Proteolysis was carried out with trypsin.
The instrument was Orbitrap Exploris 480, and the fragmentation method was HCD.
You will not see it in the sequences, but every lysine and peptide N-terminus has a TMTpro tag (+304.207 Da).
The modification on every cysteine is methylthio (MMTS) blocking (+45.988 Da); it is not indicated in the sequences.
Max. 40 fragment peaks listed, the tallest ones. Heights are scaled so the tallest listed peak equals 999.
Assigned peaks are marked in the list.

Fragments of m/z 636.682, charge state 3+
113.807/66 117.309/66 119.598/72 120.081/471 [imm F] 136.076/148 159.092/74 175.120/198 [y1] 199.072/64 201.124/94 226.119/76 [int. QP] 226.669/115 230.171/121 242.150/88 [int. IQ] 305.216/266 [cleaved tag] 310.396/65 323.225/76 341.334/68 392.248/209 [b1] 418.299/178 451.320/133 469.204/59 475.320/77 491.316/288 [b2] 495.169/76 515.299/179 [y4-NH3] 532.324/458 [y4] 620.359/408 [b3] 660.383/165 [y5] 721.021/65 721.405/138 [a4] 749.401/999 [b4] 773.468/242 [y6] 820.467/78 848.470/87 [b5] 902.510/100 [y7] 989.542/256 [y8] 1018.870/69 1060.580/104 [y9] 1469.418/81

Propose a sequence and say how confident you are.
  SVEEVASEIQPFLR	99%

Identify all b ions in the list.
b1, b2, b3, b4 and b5.

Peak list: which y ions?
y1, y4, y5, y6, y7, y8 and y9.

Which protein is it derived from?
Desmoplakin (DSP, P15924), residues 2000 to 2013.